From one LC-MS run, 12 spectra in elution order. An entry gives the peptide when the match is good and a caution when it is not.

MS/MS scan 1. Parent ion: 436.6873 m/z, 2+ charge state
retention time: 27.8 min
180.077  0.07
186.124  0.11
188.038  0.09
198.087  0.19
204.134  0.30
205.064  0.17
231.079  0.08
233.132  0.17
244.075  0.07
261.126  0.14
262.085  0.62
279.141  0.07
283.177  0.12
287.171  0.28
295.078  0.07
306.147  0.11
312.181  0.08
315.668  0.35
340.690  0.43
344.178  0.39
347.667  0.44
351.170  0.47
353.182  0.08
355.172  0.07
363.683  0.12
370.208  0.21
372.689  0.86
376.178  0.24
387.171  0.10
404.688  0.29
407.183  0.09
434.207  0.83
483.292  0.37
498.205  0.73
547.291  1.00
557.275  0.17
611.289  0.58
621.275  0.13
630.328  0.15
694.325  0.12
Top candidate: no peptide assigned

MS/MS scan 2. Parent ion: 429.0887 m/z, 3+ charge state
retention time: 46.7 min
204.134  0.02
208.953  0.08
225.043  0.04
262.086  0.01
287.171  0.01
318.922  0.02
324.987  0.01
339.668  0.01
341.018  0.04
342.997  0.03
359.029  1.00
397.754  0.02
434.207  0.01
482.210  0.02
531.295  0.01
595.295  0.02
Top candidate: unidentified

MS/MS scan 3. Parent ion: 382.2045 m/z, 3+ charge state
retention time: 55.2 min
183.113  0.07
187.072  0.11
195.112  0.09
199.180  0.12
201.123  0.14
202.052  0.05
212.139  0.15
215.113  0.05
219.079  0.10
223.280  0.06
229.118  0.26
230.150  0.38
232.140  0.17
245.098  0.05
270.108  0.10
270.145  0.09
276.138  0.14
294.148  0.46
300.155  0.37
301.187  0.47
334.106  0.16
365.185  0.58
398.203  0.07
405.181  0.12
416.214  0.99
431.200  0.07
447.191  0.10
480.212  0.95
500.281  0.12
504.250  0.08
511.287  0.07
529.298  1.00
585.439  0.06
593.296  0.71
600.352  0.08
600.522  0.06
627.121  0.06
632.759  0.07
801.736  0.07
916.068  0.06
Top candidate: unknown

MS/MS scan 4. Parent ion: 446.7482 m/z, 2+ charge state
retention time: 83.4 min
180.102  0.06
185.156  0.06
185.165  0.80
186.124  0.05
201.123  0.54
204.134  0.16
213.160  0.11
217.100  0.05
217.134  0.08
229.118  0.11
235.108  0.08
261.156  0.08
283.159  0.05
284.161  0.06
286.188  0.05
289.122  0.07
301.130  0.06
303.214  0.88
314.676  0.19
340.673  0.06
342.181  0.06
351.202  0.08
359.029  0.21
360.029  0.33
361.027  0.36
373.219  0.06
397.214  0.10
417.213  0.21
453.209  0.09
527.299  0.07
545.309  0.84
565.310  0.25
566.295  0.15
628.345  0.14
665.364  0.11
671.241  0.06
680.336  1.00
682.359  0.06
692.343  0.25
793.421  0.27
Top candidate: none found

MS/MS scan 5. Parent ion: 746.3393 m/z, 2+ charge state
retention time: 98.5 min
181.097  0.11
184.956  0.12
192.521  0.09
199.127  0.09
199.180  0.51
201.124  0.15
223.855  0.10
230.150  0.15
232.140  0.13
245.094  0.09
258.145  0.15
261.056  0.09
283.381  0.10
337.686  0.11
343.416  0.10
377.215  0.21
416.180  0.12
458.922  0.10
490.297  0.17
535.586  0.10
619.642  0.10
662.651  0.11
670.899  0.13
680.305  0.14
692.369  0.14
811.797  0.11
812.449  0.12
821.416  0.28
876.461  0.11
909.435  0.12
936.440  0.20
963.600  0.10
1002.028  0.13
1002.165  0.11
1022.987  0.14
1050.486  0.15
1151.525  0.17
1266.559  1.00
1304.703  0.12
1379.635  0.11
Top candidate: unknown

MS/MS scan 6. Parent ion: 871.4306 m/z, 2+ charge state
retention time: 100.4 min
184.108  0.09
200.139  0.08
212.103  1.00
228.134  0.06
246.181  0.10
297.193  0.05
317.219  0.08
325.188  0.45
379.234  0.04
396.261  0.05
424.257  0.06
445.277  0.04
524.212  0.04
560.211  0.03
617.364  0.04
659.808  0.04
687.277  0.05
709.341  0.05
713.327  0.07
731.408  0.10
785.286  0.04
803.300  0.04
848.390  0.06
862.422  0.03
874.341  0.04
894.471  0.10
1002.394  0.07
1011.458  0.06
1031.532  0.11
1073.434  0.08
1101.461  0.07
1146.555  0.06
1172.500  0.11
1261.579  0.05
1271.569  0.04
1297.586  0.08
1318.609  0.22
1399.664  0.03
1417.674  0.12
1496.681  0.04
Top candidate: no reliable match

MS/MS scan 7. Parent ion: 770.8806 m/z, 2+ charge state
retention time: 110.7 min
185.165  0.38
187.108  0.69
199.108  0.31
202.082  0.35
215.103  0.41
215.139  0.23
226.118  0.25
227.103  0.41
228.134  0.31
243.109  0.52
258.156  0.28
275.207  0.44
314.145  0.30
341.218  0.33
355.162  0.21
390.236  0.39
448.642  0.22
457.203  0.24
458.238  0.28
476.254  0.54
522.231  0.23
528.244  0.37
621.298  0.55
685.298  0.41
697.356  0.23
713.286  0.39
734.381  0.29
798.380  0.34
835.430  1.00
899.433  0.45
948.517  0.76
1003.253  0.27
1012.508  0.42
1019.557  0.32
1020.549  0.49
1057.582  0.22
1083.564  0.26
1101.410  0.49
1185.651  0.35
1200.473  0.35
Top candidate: unknown
Several fragments fit a peptide of similar m/z: DVNQALTLYAEM[Oxidation]R, charge 2, m/z 770.38; its peaks: b2 (215.103); b4 (457.203); y4 (522.231); b5 (528.244); y5 (685.298); y6 (798.380); y7 (899.433); y8 (1012.508)

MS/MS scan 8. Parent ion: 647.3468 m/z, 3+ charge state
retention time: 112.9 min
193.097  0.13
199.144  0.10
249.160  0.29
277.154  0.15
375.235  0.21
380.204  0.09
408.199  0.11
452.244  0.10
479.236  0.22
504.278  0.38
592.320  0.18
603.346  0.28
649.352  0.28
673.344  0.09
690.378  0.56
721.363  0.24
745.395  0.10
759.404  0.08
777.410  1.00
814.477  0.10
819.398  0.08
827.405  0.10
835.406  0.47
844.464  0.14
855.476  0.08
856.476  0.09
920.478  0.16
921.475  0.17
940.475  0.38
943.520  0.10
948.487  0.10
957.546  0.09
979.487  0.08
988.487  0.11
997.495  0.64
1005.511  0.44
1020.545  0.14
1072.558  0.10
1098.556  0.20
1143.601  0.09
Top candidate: no peptide assigned

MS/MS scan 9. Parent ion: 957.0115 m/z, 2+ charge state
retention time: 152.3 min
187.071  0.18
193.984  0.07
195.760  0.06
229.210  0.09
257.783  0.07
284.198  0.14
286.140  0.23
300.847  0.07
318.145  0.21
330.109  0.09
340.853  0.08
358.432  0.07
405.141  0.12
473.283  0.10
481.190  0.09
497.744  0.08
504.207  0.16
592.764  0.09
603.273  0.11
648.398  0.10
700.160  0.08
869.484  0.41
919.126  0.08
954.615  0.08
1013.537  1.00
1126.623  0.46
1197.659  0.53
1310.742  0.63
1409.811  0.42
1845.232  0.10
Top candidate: no reliable match

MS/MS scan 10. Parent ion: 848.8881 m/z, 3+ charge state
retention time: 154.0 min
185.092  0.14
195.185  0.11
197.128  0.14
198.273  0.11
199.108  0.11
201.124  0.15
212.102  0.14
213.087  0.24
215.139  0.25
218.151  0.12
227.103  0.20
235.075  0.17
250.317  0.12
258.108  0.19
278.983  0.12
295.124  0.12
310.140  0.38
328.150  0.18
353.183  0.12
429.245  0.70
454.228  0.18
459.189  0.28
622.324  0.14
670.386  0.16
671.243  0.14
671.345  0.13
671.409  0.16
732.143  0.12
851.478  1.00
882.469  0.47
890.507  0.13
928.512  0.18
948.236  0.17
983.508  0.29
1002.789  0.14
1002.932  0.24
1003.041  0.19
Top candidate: no peptide assigned

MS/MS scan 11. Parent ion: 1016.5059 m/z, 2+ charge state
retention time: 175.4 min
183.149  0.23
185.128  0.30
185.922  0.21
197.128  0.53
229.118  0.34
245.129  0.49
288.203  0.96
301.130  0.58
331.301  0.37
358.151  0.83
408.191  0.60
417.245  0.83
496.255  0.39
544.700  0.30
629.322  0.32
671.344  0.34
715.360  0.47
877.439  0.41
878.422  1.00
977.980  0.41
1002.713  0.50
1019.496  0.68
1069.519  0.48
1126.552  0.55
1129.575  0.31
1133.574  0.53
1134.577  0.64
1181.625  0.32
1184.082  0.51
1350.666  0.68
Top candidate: unidentified

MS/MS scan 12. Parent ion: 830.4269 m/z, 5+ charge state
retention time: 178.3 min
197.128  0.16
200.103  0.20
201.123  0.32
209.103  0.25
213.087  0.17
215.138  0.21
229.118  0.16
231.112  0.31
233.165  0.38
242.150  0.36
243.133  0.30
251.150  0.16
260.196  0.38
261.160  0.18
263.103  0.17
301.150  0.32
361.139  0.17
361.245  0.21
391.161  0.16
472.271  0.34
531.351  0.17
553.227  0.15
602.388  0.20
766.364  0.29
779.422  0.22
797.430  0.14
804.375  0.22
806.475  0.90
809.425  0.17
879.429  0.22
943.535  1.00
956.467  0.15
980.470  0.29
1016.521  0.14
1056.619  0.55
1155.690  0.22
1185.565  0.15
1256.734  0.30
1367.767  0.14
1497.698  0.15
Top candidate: unknown
Several fragments fit a peptide of similar m/z: TAQFDLENLHNNTELGIHAASVGGSWQTVIHGFAGLTLK, charge 5, m/z 830.22; its peaks: y2 (260.196); b3 (301.150); y3 (361.245); y5 (531.351); y6 (602.388); y8 (806.475); y9 (943.535); y10 (1056.619); y11 (1155.690); y12 (1256.734)

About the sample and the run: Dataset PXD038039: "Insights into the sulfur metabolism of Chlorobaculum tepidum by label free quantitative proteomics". Species sampled: Chlorobaculum tepidum TLS. Recorded for this sample: material: whole cell lysate; time: 40 hours post incubation. The protein sample was treated with trypsin for digestion. The data were collected using HCD fragmentation.